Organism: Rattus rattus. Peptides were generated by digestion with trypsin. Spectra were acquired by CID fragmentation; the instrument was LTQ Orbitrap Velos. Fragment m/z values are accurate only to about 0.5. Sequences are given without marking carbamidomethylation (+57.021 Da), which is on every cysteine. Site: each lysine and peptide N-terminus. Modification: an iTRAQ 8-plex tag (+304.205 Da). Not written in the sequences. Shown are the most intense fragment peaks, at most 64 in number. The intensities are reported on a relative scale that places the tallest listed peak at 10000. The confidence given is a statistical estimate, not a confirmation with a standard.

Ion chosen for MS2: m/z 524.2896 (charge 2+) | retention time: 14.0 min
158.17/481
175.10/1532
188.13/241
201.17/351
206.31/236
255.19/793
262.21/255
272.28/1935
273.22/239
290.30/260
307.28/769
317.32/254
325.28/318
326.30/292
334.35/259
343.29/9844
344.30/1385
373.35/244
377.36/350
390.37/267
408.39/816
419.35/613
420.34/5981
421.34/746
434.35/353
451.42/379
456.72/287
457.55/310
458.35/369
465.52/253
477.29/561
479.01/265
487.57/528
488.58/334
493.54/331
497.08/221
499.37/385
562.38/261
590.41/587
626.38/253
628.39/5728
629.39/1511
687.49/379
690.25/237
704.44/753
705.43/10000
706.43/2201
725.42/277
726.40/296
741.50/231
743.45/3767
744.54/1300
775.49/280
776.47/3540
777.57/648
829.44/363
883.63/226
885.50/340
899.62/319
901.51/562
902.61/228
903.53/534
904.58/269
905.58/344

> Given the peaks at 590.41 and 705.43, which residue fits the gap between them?
The two peaks differ by 115.02; this matches aspartate (D), residue mass 115.03.

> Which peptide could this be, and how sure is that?
1) DGLDAPR | 99%

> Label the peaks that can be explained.
m/z 175.10: y1 +R
m/z 272.28: y2 +P
m/z 343.29: y3 +A
m/z 458.35: y4 +D
m/z 628.39: y6 +GL
m/z 420.34: b1 +D
m/z 477.29: b2 +G
m/z 590.41: b3 +L
m/z 705.43: b4 +D
m/z 776.47: b5 +A
m/z 158.17: y1-NH3
m/z 255.19: y2-NH3
m/z 325.28: y3-H2O
m/z 687.49: b4-H2O
m/z 562.38: a3
m/z 421.34: b1 iso1
m/z 629.39: y6 iso1
m/z 706.43: b4 iso1
m/z 777.57: b5 iso1

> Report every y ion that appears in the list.
y1, y2, y3, y4 and y6.

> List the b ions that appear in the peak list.
b1, b2, b3, b4 and b5.

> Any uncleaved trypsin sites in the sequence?
No missed sites.